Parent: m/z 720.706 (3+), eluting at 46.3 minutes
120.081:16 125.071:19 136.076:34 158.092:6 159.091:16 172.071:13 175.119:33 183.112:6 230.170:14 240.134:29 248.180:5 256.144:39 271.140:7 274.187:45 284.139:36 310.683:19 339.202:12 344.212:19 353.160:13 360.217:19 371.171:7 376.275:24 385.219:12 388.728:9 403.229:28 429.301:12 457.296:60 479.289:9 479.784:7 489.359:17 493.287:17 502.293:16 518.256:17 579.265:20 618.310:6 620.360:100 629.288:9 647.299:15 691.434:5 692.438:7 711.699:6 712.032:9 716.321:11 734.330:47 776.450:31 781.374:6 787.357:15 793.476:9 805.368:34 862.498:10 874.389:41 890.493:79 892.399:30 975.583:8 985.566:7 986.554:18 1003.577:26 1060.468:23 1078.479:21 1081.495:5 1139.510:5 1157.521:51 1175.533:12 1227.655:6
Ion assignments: nothing assigned
Top candidate: unknown
Measured neutral mass: 2159.096 Da

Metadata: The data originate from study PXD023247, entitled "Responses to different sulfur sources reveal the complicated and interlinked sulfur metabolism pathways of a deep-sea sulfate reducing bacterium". Material from Oceanidesulfovibrio marinus was analysed. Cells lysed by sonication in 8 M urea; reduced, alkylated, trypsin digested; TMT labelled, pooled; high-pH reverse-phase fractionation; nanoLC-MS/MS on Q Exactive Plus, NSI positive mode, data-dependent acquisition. The sample: run type: fraction series; strain: CS1; material: cells. The digest was prepared with trypsin. Fragmentation: HCD; instrument: Q Exactive Plus.